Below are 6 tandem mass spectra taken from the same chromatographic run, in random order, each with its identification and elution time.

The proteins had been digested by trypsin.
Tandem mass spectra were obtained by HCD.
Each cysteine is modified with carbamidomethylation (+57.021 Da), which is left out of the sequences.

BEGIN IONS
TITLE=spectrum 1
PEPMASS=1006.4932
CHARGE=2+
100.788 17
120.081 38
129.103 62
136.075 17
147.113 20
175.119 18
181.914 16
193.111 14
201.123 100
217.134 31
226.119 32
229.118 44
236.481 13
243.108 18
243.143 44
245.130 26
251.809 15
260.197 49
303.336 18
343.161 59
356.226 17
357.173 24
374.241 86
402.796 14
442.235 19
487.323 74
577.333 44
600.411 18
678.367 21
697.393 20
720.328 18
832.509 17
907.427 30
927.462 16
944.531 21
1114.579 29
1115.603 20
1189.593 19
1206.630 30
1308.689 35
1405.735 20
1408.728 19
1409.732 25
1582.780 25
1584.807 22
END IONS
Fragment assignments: 120.081 imm(F), 201.123 a2, 229.118 b2, 243.143 int. NK, 260.197 y2, 343.161 b4, 356.226 y3-H2O, 374.241 y3, 487.323 y4, 600.411 y5, 944.531 y8, 1189.593 y10-NH3, 1206.630 y10, 1408.728 y12, 1409.732 y12 13C, 1582.780 y14
Top hit: DIGGSSSTTDFTNEIINKL
Match probability: 99%
Runners-up: none found
Eluted at 124.4 min

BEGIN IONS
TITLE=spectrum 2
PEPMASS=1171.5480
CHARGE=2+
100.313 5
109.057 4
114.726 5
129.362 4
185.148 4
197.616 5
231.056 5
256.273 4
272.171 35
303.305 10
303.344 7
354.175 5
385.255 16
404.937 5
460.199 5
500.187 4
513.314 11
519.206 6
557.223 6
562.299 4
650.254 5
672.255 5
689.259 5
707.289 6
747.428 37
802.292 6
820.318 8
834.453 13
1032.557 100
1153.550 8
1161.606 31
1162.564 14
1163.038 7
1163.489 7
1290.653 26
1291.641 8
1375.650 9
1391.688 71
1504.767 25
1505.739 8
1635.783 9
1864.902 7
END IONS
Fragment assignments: 272.171 y2, 385.255 y3, 460.199 b5-H2O, 513.314 y4, 707.289 b7, 747.428 y6, 820.318 b8-H2O, 834.453 y7, 1032.557 y9, 1161.606 y10, 1162.564 precursor-H2O²⁺, 1163.038 precursor-NH3²⁺, 1163.489 b11-H2O, 1290.653 y11, 1391.688 y12, 1504.767 y13, 1635.783 y14, 1864.902 y16
Top hit: STSTTNDMITEEPTSPHQIPR
Match probability: 99%
Runners-up: none found
Eluted at 65.1 min

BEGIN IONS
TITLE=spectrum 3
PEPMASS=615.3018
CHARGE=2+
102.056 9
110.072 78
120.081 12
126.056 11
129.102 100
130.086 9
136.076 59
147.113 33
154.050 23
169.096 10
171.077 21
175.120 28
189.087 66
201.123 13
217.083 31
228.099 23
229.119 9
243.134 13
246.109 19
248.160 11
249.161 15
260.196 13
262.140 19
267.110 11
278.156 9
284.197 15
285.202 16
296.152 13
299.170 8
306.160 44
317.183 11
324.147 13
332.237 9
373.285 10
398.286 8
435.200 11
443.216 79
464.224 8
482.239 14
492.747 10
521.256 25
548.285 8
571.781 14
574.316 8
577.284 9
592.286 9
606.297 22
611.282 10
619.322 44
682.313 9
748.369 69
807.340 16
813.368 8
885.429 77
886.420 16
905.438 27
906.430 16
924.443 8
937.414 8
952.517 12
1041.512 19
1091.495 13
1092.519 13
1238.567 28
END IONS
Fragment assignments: 102.056 imm(E), 110.072 imm(H), 171.077 b2-H2O, 175.120 y1, 189.087 b2, 228.099 b3-H2O, 243.134 int. LE, 246.109 b3, 267.110 int. HE, 306.160 y2, 435.200 y3, 443.216 y7²⁺, 464.224 b5-H2O, 482.239 b5, 492.747 y8²⁺, 521.256 y9²⁺, 548.285 y4, 571.781 y10²⁺, 606.297 precursor-H2O²⁺, 611.282 b6, 619.322 y5, 682.313 b7, 748.369 y6, 885.429 y7, 906.430 b9-H2O, 924.443 b9, 1041.512 y9
Top hit: STGVHEALEMR
Match probability: 99%
Runners-up: none found
Eluted at 46.6 min

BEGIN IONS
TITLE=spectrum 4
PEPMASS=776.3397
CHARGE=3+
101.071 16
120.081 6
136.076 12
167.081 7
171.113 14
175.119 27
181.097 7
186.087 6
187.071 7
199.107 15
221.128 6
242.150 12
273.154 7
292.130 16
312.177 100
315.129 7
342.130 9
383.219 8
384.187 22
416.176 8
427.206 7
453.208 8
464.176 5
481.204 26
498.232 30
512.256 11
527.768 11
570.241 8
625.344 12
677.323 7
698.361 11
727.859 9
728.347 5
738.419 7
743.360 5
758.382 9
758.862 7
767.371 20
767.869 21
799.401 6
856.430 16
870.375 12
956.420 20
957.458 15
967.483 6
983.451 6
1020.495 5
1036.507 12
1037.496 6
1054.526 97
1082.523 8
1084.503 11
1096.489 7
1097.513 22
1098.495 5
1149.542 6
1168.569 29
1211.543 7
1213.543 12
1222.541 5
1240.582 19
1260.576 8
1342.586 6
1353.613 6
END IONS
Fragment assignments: 101.071 imm(Q), 175.119 y1, 187.071 b2, 312.177 y2, 315.129 b3, 342.130 int. PED, 383.219 y3, 416.176 b4, 512.256 y4, 570.241 int. PEDLD, 625.344 y5, 738.419 y6, 870.375 b8, 956.420 y16²⁺, 967.483 y8, 1082.523 y9, 1211.543 y10, 1342.586 y11
Top hit: ADQTPEDLDMEDNDIIEAHR
Match probability: 99%
Runners-up: none found
Eluted at 84.2 min

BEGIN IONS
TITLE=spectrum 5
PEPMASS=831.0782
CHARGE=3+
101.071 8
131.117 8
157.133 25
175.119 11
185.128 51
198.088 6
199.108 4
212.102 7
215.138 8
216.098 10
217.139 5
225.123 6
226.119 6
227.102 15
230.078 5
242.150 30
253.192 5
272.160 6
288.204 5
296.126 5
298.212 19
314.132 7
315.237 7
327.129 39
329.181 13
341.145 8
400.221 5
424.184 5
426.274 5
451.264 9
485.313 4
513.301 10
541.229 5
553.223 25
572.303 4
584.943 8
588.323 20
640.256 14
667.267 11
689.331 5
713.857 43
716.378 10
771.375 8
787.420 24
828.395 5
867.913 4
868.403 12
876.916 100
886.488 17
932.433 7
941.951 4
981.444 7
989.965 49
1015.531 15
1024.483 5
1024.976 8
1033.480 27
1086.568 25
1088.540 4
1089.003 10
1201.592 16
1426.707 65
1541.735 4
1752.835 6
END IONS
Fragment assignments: 101.071 imm(Q), 157.133 a2, 175.119 y1, 185.128 b2, 198.088 int. QS-H2O, 199.108 int. PE-CO, 212.102 int. PN, 216.098 int. QS, 226.119 int. PQ, 227.102 int. PE, 230.078 int. ND, 242.150 int. LQ, 288.204 y2, 296.126 int. SPE-H2O, 298.212 b3, 314.132 int. SPE, 327.129 int. PND, 329.181 int. LQS, 341.145 int. EPN, 424.184 int. PNDP, 426.274 b4, 451.264 y3, 513.301 b5, 553.223 int. PEPND, 588.323 y4, 667.267 int. PNDPQD, 713.857 y12²⁺, 716.378 y5, 771.375 y13²⁺, 787.420 y6, 828.395 y14²⁺, 867.913 y15-H2O²⁺, 868.403 y15-NH3²⁺, 876.916 y15²⁺, 886.488 y7, 932.433 y16-H2O²⁺, 981.444 y17-NH3²⁺, 989.965 y17²⁺, 1015.531 y8, 1024.483 y18-H2O²⁺, 1024.976 y18-NH3²⁺, 1033.480 y18²⁺, 1086.568 y9, 1089.003 y19-NH3²⁺, 1201.592 y10, 1426.707 y12, 1541.735 y13, 1752.835 y15
Top hit: ALLQSPEPNDPQDAEVAQHYLR
Match probability: 99%
Runners-up: none found
Eluted at 87.6 min

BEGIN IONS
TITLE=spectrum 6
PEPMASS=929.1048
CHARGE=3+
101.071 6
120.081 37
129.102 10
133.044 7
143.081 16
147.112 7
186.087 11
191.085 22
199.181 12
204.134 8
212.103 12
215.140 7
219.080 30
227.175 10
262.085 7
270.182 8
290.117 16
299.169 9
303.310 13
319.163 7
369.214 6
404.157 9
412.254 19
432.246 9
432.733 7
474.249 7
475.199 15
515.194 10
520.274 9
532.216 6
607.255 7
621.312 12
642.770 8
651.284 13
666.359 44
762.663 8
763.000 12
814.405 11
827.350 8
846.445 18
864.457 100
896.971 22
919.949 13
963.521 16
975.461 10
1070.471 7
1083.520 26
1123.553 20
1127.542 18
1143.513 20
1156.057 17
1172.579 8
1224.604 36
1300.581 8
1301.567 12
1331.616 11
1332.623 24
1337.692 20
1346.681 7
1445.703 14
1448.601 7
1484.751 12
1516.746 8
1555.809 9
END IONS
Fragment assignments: 101.071 imm(Q), 120.081 imm(F), 129.102 y1-H2O, 133.044 imm(C(cam)), 147.112 y1, 186.087 int. AN, 191.085 a2, 204.134 y2, 212.103 int. PN, 215.140 int. IT, 219.080 b2, 262.085 int. TC, 290.117 b3, 319.163 y3, 404.157 b4, 432.246 y4, 432.733 y8²⁺, 475.199 b5, 515.194 b6-NH3, 532.216 b6, 666.359 y6, 827.350 b9-NH3, 846.445 y8-H2O, 864.457 y8, 963.521 y9, 1123.553 y10, 1127.542 y21²⁺, 1156.057 y22²⁺, 1224.604 y11, 1301.567 b14, 1337.692 y12, 1448.601 b15, 1484.751 y13, 1555.809 y14
Top hit: SMANAGPNTNGSQAFITCVPTPHLDGK
Match probability: 99%
Runners-up: none found
Eluted at 92.1 min